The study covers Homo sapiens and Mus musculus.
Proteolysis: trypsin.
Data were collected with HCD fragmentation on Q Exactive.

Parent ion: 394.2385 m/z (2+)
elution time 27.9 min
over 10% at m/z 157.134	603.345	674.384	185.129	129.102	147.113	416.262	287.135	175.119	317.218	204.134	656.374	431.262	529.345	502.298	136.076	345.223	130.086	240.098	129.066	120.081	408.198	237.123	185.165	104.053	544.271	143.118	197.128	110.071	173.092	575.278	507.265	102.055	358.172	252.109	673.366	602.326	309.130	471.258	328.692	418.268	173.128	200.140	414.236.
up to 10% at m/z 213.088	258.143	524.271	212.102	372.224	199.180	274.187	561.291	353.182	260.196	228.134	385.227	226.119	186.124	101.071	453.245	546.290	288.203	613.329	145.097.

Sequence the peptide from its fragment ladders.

The 2+ precursor ion, m/z 394.2385, has neutral mass 786.462 Da.

y ladder as read from the C-terminus, with water plus a proton (19.018) as the base:
y1 147.113: +128.095 = K
y2 204.134: +57.021 = G
y3 317.218: +113.084 = L/I
y4 431.262: +114.044 = N
y5 502.298: +71.036 = A
y6 603.345: +101.047 = T
y7 674.384: +71.039 = A
Between the last y ion and the whole peptide (MH+): 113.09 = L/I

The b ions, taken from the N-terminus, build up from a proton (1.007):
b2 185.129: +184.122 = maybe A + L/I; order not shown
b? 471.258: +286.129 = unidentified residues
Whole peptide (MH+, less water) minus the last b ion: 298.20 = unidentified residues

So the match is IATANLGK, and its mass works out to 786.460 Da. The ladders do not distinguish L from I.

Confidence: almost certain
Fragment matches:
129.102: y1-H2O
130.086: y1-NH3
145.097: int. AT-CO
147.113: y1
157.134: a2
173.092: int. AT
185.129: b2
186.124: y2-H2O
200.140: int. NL-CO
204.134: y2
228.134: int. NL
287.135: int. TAN
317.218: y3
328.692: y7-H2O++
358.172: int. ATAN
414.236: y4-NH3
431.262: y4
453.245: b5-H2O
471.258: b5
502.298: y5
603.345: y6
656.374: y7-H2O
674.384: y7
Likely also present: NHGVVMPDANK [z=3] - b2 252.109, b3 309.130, b4 408.198, b5 507.265, y5 544.271